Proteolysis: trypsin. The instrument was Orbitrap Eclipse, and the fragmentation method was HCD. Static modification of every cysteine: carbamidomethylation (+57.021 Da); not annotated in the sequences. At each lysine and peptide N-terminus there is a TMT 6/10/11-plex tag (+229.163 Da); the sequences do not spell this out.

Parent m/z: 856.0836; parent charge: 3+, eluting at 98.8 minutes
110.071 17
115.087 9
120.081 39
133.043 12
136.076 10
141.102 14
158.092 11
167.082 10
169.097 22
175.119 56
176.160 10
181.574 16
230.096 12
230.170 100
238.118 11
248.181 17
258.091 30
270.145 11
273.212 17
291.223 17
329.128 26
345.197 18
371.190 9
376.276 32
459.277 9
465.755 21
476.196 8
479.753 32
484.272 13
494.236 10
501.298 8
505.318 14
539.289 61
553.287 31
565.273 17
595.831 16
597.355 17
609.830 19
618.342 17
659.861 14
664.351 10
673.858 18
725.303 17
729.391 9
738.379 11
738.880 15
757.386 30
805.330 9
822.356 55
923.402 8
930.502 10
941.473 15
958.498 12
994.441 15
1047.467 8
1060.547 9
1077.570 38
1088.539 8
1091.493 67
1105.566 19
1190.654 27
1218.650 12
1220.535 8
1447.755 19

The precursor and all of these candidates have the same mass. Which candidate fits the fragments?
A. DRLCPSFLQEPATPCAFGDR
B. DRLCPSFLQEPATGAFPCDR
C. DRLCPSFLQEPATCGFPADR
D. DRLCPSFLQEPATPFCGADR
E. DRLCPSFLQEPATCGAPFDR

Candidate A. b and y ions that find a matching peak: 19 for A, 16 for B, 16 for C, 17 for D and 16 for E.

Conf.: 99%
Identified fragments: 175.119: y1 | 494.236: y4 | 565.273: y5 | 725.303: y6 | 822.356: y7 | 923.402: y8 | 994.441: y9 | 1091.493: y10 | 1220.535: y11 | 345.197: b1 | 501.298: b2 | 958.498: b6 | 479.753: b6++ | 1105.566: b7 | 553.287: b7++ | 1218.650: b8 | 609.830: b8++ | 673.858: b9++ | 738.379: b10++ | 158.092: y1-NH3 | 805.330: y7-NH3 | 484.272: b2-NH3 | 597.355: b3-NH3 | 757.386: b4-NH3 | 941.473: b6-NH3 | 1088.539: b7-NH3 | 930.502: a6 | 1077.570: a7 | 1190.654: a8 | 141.102: int PA-CO | 169.097: int PA | 230.096: int CP-CO | 258.091: int CP | 270.145: int PAT | 329.128: int PCA | 371.190: int LQE | 476.196: int PCAF | 120.081: immonium F | 133.043: immonium C(cam) | 230.170: tag ion | 738.880: b10++ iso1